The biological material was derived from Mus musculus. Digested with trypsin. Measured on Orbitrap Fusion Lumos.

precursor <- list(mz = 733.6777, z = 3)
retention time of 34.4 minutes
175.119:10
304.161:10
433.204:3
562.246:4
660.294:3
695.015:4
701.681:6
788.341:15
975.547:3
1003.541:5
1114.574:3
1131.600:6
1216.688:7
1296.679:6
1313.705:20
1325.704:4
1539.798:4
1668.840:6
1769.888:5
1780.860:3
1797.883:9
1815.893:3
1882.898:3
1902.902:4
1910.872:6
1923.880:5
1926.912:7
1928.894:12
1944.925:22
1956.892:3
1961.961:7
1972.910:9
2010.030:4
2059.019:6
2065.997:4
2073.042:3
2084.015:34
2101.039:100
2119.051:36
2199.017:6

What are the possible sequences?
(tmtpro)-RRPC(cam)EQIS(ph)PEEEER [secure]

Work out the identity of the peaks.
y1+ 175.12; y2+ 304.16; y3+ 433.20; y4+ 562.25; y6+ 788.34; a5+ 975.55; b5+ 1003.54; b6-NH3+ 1114.57; b6+ 1131.60; b8-H3PO4+ 1313.71; b10-H3PO4+ 1539.80; b11-H3PO4+ 1668.84; b12-H3PO4+ 1797.88; b13-H3PO4+ 1926.91; precursor+ 2199.02

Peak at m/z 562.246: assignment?
The signal at m/z 562.246 corresponds to y4+, namely the last 4 residues (EEER), charge 1+.